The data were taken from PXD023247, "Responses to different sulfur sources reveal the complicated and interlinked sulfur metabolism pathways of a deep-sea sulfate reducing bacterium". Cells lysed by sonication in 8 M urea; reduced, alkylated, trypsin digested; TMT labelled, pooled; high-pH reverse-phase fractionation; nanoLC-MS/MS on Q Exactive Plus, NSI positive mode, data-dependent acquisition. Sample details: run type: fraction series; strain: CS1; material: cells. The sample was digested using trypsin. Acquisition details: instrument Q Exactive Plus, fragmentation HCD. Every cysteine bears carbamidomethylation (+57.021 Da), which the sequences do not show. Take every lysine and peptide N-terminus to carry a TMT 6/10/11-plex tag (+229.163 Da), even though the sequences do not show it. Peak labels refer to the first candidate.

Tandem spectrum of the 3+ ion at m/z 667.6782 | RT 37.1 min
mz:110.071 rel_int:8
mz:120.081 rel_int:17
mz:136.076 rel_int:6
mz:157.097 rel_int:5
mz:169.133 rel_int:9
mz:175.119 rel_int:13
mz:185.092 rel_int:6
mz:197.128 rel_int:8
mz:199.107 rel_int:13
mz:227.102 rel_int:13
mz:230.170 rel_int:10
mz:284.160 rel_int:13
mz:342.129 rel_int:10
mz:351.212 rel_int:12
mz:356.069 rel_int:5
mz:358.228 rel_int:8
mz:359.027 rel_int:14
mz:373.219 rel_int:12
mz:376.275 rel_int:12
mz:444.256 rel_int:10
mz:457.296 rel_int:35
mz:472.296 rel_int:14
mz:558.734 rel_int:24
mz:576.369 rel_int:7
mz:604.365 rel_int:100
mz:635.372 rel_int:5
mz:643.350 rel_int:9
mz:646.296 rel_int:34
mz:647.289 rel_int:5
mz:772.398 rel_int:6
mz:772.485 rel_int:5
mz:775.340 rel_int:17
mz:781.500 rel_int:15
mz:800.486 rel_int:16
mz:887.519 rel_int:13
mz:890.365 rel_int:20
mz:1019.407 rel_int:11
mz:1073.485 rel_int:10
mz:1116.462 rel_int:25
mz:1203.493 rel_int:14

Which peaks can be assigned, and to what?
- y1, 175.119
- cleaved tag, 230.170
- y3, 373.219
- y4, 444.256
- b2, 472.296
- y6, 643.350
- y7, 772.398
- b5, 781.500
- y10, 1073.485
- y11-NH3, 1203.493

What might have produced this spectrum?
ELPVLM(+15.99)GDEEAQAPTR
Assignment confidence: 99%
Next best: n/a
Looks chimeric with: GAVFPVSPEDEPNMER, charge 3, m/z 668.33; its peaks: b2 358.228, b3 457.296, b4 604.365, y5 646.296, y6 775.340, b6 800.486, b7 887.519, y7 890.365, y8 1019.407, y9 1116.462